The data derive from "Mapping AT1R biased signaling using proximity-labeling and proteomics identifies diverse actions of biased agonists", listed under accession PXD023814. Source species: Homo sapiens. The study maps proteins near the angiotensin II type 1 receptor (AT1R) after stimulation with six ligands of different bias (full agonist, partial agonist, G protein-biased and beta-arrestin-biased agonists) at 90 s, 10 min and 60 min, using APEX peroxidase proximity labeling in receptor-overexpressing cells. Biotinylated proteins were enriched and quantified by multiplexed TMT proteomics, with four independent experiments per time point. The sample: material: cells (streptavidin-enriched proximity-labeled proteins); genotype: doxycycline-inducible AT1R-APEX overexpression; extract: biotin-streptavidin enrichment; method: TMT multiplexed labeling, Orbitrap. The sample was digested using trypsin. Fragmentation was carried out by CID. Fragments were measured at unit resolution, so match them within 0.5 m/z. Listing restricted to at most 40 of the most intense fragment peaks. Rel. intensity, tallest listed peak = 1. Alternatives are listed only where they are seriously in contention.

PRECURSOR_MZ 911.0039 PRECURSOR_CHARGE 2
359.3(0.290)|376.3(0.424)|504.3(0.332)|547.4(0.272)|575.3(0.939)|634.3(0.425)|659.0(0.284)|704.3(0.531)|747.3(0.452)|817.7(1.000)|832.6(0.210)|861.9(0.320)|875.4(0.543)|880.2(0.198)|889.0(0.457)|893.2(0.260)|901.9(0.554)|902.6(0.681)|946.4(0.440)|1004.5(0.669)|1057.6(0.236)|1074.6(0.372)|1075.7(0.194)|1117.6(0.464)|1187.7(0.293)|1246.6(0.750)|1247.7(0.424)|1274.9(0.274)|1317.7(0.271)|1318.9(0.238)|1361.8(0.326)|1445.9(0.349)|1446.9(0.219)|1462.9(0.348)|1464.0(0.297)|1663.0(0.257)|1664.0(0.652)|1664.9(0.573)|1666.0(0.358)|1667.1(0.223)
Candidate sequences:
- (tmt)-ETSSLQELEAQK(tmt) (0.99)
Mods: a TMT 6/10/11-plex tag on the N-terminus and a TMT 6/10/11-plex tag on K12
Theoretical neutral mass: 1819.9933 Da
Cleavages seen: 11 of 11
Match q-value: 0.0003
From protein: Epidermal growth factor receptor substrate 15-like 1 (EPS15L1, Q9UBC2)
Protein's organism: Homo sapiens
Neutral mass: 1819.993 Da
Order taken from the database: none
Peak assignments: 376.3 [y1], 504.3 [y2], 575.3 [y3], 704.3 [y4], 817.7 [y5], 946.4 [y6], 1074.6 [y7], 1187.7 [y8], 1274.9 [y9], 1361.8 [y10], 1462.9 [y11], 359.3 [b1], 547.4 [b3], 634.3 [b4], 747.3 [b5], 875.4 [b6], 1004.5 [b7], 1117.6 [b8], 1246.6 [b9], 1317.7 [b10], 1445.9 [b11], 1057.6 [y7-NH3], 901.9 [parent-H2O 2+], 1075.7 [y7 13C], 1247.7 [b9 13C], 1318.9 [b10 13C], 1446.9 [b11 13C], 1464.0 [y11 13C]